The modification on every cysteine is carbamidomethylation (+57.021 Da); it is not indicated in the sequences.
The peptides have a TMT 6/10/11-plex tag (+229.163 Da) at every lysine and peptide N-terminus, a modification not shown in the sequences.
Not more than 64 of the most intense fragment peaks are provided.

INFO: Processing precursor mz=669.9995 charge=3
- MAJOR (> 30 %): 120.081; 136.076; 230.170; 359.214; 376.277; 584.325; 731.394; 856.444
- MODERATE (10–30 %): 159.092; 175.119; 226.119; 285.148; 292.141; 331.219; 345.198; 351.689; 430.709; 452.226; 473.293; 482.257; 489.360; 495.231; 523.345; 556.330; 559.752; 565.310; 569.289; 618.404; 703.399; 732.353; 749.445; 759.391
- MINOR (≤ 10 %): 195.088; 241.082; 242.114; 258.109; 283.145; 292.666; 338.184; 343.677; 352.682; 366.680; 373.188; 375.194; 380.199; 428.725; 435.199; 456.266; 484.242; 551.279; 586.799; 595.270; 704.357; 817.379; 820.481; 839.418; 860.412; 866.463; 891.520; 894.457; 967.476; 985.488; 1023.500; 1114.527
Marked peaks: 120.081 [F immonium] | 136.076 [Y immonium] | 175.119 [y1] | 195.088 [internal-GH] | 226.119 [internal-PQ] | 230.170 [cleaved tag] | 292.141 [internal-PGH] | 331.219 [a1] | 338.184 [y2] | 351.689 [y5(2+)] | 359.214 [b1] | 373.188 [internal-PQF] | 380.199 [y6(2+)] | 428.725 [y7(2+)] | 435.199 [y3-NH3] | 452.226 [y3] | 456.266 [b2] | 484.242 [y8-H2O(2+)] | 556.330 [a3] | 565.310 [y4] | 584.325 [b3] | 703.399 [a4] | 731.394 [b4] | 759.391 [y6] | 839.418 [y7-NH3] | 856.444 [y7] | 866.463 [a5] | 894.457 [b5] | 967.476 [y8-H2O] | 985.488 [y8] | 1023.500 [b6] | 1114.527 [y9]
First choice: EPQFYEEPGHLNYR (confidence 0.99)
Modifications: only the fixed ones | Monoisotopic mass: 2006.9689 Da | Matched intensity: 64% | Backbone bonds with an ion: 13 of 13 | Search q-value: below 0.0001 | Taxon: Mus musculus | Precursor neutral mass: 2006.977 Da | Order taken from the database: none
Probably co-isolated: DHSYQEEAAMELK [z=3] - 376.277 [y1] | 482.257 [b2] | 489.360 [y2] | 569.289 [b3] | 618.404 [y3] | 732.353 [b4] | 749.445 [y4] | 820.481 [y5] | 860.412 [b5] | 891.520 [y6]

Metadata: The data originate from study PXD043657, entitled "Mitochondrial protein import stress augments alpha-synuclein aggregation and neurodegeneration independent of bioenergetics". Biological source: Mus musculus. Mouse model of Parkinson disease expressing A53T alpha-synuclein was compared with the same model carrying a mild mitochondrial protein import clogger (Ant1 mutant). Detergent-insoluble fractions of spinal cord were analysed by TMT proteomics to find co-aggregating mitochondrial proteins. Experimental condition: material: spinal cord, Triton X-100 insoluble fraction; extract: 0.5% Triton X-100 insoluble fraction. Proteins were cut into peptides with trypsin. The instrument was Orbitrap Fusion Lumos.